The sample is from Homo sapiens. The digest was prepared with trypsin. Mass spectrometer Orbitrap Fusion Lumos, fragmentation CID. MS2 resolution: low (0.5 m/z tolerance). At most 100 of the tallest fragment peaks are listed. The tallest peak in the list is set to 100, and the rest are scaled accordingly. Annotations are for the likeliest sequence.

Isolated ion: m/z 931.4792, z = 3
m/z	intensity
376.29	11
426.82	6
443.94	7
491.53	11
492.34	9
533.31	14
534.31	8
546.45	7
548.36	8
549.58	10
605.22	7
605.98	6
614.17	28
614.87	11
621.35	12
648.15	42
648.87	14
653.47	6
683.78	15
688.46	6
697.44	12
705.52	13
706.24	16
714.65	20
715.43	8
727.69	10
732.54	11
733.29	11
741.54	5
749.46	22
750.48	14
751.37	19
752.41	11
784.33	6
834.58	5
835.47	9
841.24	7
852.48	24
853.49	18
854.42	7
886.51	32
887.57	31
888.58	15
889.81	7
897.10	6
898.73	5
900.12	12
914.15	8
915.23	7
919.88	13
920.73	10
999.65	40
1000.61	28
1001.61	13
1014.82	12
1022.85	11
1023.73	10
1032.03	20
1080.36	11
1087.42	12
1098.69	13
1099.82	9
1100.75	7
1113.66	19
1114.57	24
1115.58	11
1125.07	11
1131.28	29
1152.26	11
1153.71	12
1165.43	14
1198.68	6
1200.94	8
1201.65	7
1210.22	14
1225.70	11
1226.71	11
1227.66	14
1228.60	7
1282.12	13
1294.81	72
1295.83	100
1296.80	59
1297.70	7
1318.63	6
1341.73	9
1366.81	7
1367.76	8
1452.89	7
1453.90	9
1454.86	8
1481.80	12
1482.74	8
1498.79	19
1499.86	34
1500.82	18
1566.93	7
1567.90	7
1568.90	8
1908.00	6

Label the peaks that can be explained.
443.94 → y7 2+
492.34 → y4
533.31 → b3
621.35 → y5
648.15 → y11 2+
683.78 → y12 2+
705.52 → b11-H2O 2+
714.65 → b11 2+
749.46 → y6
751.37 → b5
752.41 → b5 isotope
784.33 → y14 2+
834.58 → b6-H2O
852.48 → b6
886.51 → y7
999.65 → y8
1000.61 → y8 isotope
1022.85 → b17 2+
1087.42 → y19 2+
1098.69 → y9
1099.82 → y9 isotope
1113.66 → b8
1198.68 → a9
1294.81 → y11
1452.89 → y13
1481.80 → b12-NH3
1482.74 → b12-NH3 isotope
1498.79 → b12
1566.93 → y14
1567.90 → y14 isotope

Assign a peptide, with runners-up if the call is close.
1) (+229.16)-TSDSMTFNLNSAPVVLHQEFLGR (confidence 0.99)

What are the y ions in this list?
y4, y5, y6, y7, y8, y9, y11, y12, y13, y14 and y19.

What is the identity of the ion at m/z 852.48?
m/z 852.48 is labelled b6, which refers to the first 6 residues (TSDSMT), charge 1+.

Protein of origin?
All trans-polyprenyl-diphosphate synthase PDSS2 (PDSS2, Q86YH6), residues 305 to 327.

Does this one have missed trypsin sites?
Missed sites: 0.